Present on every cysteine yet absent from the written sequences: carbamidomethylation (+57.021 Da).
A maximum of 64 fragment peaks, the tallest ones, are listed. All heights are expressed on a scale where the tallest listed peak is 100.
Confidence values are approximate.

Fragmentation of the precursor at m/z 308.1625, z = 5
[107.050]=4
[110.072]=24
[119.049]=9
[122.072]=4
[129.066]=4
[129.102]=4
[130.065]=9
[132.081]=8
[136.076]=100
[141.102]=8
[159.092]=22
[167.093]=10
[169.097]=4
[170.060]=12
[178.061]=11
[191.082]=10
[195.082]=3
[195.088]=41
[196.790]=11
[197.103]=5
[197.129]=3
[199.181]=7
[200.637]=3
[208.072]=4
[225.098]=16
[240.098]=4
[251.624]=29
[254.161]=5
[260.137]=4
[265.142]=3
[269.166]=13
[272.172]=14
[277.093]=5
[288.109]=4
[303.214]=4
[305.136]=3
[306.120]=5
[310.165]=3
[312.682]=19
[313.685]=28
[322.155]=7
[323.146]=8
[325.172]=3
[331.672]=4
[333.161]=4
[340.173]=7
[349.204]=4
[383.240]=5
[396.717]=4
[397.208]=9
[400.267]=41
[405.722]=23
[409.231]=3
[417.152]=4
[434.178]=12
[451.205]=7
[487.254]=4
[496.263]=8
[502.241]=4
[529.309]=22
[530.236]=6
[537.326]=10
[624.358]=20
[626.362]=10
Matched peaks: 303.214 -> y2 +RK, 400.267 -> y3 +P, 200.637 -> y3^2, 537.326 -> y4 +H, 269.166 -> y4^2, 624.358 -> y5 +S, 312.682 -> y5^2, 405.722 -> y6^2 +W, 487.254 -> y7^2 +Y, 325.172 -> y7^3, 195.088 -> b2 +GH, 323.146 -> b3 +Q, 451.205 -> b4 +Q, 129.102 -> y1-H2O, 383.240 -> y3-NH3, 396.717 -> y6-H2O^2, 397.208 -> y6-NH3^2, 305.136 -> b3-H2O, 306.120 -> b3-NH3, 434.178 -> b4-NH3, 167.093 -> a2, 197.103 -> internal SH-CO, 225.098 -> internal SH, 254.161 -> internal PR, 110.072 -> immonium H, 136.076 -> immonium Y, 159.092 -> immonium W
Proposed sequence: GHQQLYWSHPRK (firm)
Chemical formula: C70H101N23O17
Theoretical neutral mass: 1535.7746 Da
Precursor error: +1.0 ppm
Backbone bonds with an ion: 9 of 11
Protein match: Small ribosomal subunit protein uS14 (RPS29, P62273)
Position in protein: 2-13
Organism: Homo sapiens
Observed mass: 1535.776 Da
Order not fixed by the main ion series: G1-H2, R11-K12

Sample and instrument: The sample derives from Homo sapiens. Recorded for this sample: strain: HEK293; material: cells; fraction: 04. Peptides were generated by digestion with trypsin. For these spectra the fragmentation method was HCD.